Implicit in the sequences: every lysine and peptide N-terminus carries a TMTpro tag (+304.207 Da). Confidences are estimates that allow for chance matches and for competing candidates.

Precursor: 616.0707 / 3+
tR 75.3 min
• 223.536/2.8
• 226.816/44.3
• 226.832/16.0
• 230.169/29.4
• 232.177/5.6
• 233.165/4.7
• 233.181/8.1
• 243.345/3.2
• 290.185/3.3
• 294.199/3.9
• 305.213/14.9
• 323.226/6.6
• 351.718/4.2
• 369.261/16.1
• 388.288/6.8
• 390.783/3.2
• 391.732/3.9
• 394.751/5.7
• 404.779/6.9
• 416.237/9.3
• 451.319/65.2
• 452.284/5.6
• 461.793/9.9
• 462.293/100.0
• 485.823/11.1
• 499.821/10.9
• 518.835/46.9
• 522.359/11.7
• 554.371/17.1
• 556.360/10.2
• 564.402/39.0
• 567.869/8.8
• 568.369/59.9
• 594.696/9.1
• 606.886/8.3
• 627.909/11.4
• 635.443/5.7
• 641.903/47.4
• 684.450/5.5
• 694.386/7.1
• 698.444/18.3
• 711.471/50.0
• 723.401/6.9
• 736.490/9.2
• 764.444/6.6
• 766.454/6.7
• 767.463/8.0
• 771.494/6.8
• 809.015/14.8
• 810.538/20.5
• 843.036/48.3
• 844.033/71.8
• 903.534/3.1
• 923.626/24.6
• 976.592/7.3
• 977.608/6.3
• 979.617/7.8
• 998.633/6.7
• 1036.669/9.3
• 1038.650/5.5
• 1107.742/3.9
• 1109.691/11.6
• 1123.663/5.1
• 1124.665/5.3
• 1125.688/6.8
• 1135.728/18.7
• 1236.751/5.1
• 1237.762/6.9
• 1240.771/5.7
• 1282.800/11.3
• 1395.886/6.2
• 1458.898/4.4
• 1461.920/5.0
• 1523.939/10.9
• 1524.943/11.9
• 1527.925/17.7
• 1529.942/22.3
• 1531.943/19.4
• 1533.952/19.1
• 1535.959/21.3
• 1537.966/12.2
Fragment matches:
y_1	451.319
y_2	564.402
y_3	711.471
y_4	810.538
y_5	923.626
y_6	1038.650
y_7	1109.691
b_1(2+)	369.261
b_2(2+)	404.779
b_3(2+)	462.293
b_4	1036.669
b_4(2+)	518.835
b_5	1135.728
b_5(2+)	568.369
b_6	1282.800
b_6(2+)	641.903
b_7	1395.886
b_7(2+)	698.444
a_5	1107.742
tag ion	305.213
Top hit: KADLVFLK (high)
Modifications: only the fixed ones | Chemical formula: C69[13C]21H151N13[15N]6O20 | Theoretical neutral mass: 1845.1909 Da | Explained intensity: 46% | Backbone bonds with an ion: 7 of 7 | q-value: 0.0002 | Protein match: Adenine deaminase (ade, Q6MJY0) | Location: 339-346 | Organism: Bdellovibrio bacteriovorus | Measured neutral mass: 1845.190 Da | Order not shown by the fragments: none

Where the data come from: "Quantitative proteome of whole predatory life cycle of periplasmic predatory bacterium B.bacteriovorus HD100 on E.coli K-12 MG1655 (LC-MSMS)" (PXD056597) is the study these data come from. Organism of origin: Bdellovibrio bacteriovorus HD100. The sample: strain: HD100 and K-12 MG1655; material: cell pellet; genotype: wild type; medium: Ca/HEPES buffer. Digestion: trypsin. Mass spectrometer used: Orbitrap Fusion Lumos.